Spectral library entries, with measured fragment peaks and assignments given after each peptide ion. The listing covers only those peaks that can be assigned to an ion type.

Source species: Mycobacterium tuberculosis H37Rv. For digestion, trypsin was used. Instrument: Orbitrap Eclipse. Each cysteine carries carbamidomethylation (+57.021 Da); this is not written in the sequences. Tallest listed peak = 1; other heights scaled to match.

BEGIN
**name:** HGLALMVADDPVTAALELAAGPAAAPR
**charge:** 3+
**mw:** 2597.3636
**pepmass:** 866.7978
173.128   0.180 [internal-VT-CO]
175.119   0.104 [y(1)]
201.124   0.101 [internal-VT]
243.134   0.094 [internal-LE]
244.130   0.120 [internal-TAA]
255.145   0.112 [y(2)-NH3]
272.172   0.186 [y(2)]
343.208   0.123 [y(3)]
344.199   0.102 [internal-LMV]
492.296   0.090 [b(5)]
560.778   0.316 [b(11) 2+]
582.338   0.444 [y(6)]
610.317   0.090 [b(12) 2+]
623.335   0.192 [b(6)]
639.358   1.000 [y(7)]
651.831   0.312 [b(13)-H2O 2+]
660.838   0.117 [b(13) 2+]
687.349   0.645 [b(14)-H2O 2+]
710.396   0.584 [y(8)]
722.403   0.282 [b(7)]
731.875   0.204 [b(15) 2+]
781.433   0.486 [y(9)]
894.516   0.264 [y(10)]
908.465   0.119 [b(9)]
1136.638   0.124 [y(12)]
1219.610   0.192 [b(12)]
END
Match confidence: 99%

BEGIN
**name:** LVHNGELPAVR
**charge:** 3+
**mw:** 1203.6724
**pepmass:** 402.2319
110.072   0.132 [immonium H]
141.103   0.060 [internal-PA-CO]
143.118   0.230 [internal-AV-CO]
158.093   0.215 [y(1)-NH3]
169.098   0.091 [internal-PA]
171.113   0.157 [internal-AV]
175.120   0.538 [y(1)]
221.643   0.299 [y(4) 2+]
252.110   0.093 [internal-HN]
274.188   0.085 [y(2)]
345.226   0.371 [y(3)]
350.219   0.161 [b(3)]
425.251   0.099 [y(4)-NH3]
438.174   0.136 [internal-HNGE]
442.278   1.000 [y(4)]
521.285   0.064 [b(5)]
622.331   0.088 [a(6)]
650.326   0.287 [b(6)]
END
Match confidence: 99%

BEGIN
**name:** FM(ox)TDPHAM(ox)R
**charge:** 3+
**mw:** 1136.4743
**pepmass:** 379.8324
110.071   0.258 [immonium H]
120.081   1.000 [immonium F]
158.093   0.048 [y(1)-NH3]
175.119   0.233 [y(1)]
231.113   0.094 [b(2)-CH4SO]
233.630   0.670 [y(4)-CH4SO 2+]
258.156   0.082 [y(2)-CH4SO]
265.629   0.310 [y(4) 2+]
282.157   0.408 [y(5)-CH4SO 2+]
295.112   0.137 [b(2)]
314.155   0.410 [y(5) 2+]
329.194   0.594 [y(3)-CH4SO]
393.192   0.241 [y(3)]
447.188   0.083 [b(4)-CH4SO]
466.253   0.464 [y(4)-CH4SO]
530.251   0.161 [y(4)]
563.305   0.360 [y(5)-CH4SO]
627.303   0.109 [y(5)]
END
Match confidence: 99%